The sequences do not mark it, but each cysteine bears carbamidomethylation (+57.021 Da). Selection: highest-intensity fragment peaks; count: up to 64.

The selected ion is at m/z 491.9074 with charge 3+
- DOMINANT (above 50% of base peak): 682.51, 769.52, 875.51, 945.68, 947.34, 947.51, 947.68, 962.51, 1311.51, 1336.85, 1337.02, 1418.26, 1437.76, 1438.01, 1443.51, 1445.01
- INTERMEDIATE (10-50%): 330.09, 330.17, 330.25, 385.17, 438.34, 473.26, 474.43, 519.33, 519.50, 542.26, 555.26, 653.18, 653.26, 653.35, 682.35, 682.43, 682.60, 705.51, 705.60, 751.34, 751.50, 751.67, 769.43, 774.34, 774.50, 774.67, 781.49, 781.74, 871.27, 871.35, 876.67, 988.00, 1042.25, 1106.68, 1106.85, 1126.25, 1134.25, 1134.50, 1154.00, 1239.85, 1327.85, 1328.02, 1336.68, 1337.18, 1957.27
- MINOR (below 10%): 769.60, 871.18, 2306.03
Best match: HPDLNKSPDAHDK
Confidence in the match: 45%
Alternative assignments: n/a
What each peak is: {"682.51": "y6", "769.52": "y7", "385.17": "y7^2", "1239.85": "y11", "1337.02": "y12", "705.51": "b6", "1327.85": "b12", "751.50": "y7-H2O", "1106.68": "y10-H2O"}

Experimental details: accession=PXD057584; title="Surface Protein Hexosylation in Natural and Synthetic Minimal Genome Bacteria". Organisms in this study: Mycoplasmoides genitalium G37 and Mycoplasma mycoides subsp. capri str. GM12. Conditions of this sample: strain: JCVI-Syn3A; material: membrane-enriched cell fraction; genotype: synthetic minimal genome; medium: SP4 medium with 3 mg/mL maltose; time: stationary phase; extract: trypsin/Lys-C digest, C18 cleanup. Digest: trypsin. Spectrometer: LTQ Orbitrap Velos Pro. Fragment m/z values are accurate only to about 0.5.